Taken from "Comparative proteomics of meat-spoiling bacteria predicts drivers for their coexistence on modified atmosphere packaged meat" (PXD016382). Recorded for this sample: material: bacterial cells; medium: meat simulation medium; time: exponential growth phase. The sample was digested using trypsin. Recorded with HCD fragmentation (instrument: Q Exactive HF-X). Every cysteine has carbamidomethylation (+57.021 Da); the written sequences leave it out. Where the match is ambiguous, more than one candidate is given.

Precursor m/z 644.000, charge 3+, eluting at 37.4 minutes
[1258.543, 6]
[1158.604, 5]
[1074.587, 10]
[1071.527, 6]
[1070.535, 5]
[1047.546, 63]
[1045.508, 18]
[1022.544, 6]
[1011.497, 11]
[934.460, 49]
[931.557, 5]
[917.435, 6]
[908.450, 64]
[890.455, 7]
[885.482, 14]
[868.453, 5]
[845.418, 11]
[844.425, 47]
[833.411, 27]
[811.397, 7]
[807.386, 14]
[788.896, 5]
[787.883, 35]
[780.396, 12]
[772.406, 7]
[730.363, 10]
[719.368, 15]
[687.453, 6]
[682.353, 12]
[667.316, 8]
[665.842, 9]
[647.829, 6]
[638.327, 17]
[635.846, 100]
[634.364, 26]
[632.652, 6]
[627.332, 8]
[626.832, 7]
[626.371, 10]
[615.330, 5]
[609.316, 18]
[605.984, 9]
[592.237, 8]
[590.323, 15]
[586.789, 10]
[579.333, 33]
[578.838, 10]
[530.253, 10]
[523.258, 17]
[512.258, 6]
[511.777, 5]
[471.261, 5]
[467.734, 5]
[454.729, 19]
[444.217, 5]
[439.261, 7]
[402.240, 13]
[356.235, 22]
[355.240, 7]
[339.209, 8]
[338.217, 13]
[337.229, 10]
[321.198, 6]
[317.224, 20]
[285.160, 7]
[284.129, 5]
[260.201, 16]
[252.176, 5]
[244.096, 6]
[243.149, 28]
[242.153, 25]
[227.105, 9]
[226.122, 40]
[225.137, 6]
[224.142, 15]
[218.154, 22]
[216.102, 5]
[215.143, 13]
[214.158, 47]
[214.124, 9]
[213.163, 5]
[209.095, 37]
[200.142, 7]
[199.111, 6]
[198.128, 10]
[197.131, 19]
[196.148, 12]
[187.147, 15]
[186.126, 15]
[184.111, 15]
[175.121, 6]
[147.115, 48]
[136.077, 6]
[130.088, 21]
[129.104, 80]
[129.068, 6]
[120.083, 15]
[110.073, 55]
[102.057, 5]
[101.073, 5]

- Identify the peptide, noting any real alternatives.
  NKLDETAIHPESYDVAK - 0.99

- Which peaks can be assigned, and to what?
  imm. E	102.057
imm. H	110.073
y1-H2O	129.104
y1-NH3	130.088
imm. Y	136.077
y1	147.115
y2-H2O	200.142
y2	218.154
b2-H2O	225.137
b2-NH3	226.122
b2	243.149
y3	317.224
b3-NH3	339.209
b3	356.235
y8^2	454.729
b4	471.261
b9^2	511.777
y9^2	523.258
int PESYD	592.237
y16^3	605.984
precursor-NH3^3	638.327
y12^2	665.842
y6	682.353
y13^2	730.363
y14^2	787.883
b14^2	807.386
y7	811.397
y15^2	844.425
b8-NH3	868.453
b8	885.482
y8	908.450
b9	1022.544
y9	1045.508
y10	1158.604
Probably co-isolated: QILTNESNELK [z=2] - b2 242.153, y2 260.201, b3 355.240, y5 590.323, y6 719.368, y7 833.411, y8 934.460, y9 1047.546